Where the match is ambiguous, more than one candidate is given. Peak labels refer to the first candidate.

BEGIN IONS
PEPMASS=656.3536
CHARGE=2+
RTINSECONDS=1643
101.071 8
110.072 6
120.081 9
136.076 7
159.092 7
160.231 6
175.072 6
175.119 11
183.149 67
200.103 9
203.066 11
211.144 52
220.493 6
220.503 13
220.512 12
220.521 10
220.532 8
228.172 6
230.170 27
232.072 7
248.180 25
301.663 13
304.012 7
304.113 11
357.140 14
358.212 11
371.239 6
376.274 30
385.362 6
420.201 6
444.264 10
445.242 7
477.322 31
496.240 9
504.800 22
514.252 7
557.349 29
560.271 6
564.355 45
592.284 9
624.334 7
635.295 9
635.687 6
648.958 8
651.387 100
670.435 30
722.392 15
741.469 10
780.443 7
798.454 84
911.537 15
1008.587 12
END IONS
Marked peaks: [(651.387, "y4+"), (798.454, "y5+"), (183.149, "internal PL-CO"), (211.144, "internal PL"), (564.355, "y3+"), (477.322, "y2+"), (376.274, "y1+"), (230.170, "whole tag"), (504.800, "y7++"), (911.537, "y6+"), (1008.587, "y7+"), (358.212, "internal PLF"), (203.066, "b2+"), (304.113, "b3+"), (120.081, "Imm-F"), (496.240, "b5-H2O+"), (780.443, "y5-H2O+"), (445.242, "internal PLFS"), (514.252, "b5+"), (175.072, "a2+")]
Suggested sequence: SDTPLFSSTK[TMT6plex]
Conf.: 99%
PTMs: a TMT 6/10/11-plex tag on K10 | Theoretical neutral mass: 1310.6921 Da | Bonds covered: 8 of 9 | Residues the ladder does not order: S1-D2

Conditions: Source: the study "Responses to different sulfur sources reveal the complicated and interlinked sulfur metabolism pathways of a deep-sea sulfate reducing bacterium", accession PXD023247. The sample originates from Oceanidesulfovibrio marinus. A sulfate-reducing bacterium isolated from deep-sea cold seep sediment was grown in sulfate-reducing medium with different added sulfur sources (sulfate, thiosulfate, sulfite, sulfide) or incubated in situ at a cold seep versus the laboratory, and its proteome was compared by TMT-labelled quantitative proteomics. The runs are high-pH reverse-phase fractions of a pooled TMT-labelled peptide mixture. The sample: run type: fraction series; strain: CS1; material: cells. Protease: trypsin. Acquisition: HCD on Q Exactive Plus.